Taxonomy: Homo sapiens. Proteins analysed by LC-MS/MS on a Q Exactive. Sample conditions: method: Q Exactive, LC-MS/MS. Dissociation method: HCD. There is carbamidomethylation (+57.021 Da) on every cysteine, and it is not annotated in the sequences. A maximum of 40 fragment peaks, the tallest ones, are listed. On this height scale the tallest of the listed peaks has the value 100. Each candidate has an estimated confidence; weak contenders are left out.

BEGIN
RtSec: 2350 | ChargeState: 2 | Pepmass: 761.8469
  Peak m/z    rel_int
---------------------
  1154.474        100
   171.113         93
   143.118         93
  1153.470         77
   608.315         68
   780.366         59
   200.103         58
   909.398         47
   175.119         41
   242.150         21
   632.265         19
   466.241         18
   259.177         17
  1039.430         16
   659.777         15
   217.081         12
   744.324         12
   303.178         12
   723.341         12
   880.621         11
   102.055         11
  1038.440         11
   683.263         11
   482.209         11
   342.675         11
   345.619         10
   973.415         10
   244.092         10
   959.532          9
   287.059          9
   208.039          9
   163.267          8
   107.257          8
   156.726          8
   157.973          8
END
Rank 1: AVAQN(deam)EEGDAAYQR
Match confidence: very strong
PTMs: deamidation on N5
Calculated mass: 1521.6696 Da
Mass error: +6.4 ppm
Explained intensity: 81%
Protein match: Enoyl-CoA hydratase domain-containing protein 2, mitochondrial (ECHDC2, Q86YB7)
Protein's organism: Homo sapiens
Precursor neutral mass: 1521.679 Da
Peaks accounted for:
| m/z | ion |
|---|---|
| 102.06 | imm(E) |
| 143.12 | a2 |
| 171.11 | b2 |
| 175.12 | y1 |
| 200.10 | internal AQ |
| 242.15 | b3 |
| 244.09 | internal QN(deam) |
| 303.18 | y2 |
| 466.24 | y3 |
| 608.32 | y5 |
| 632.27 | y11-H2O^2+ |
| 723.34 | y6 |
| 780.37 | y7 |
| 909.40 | y8 |
| 1038.44 | y9 |
| 1039.43 | b11-H2O |
| 1153.47 | y10 |
| 1154.47 | y10 isotope |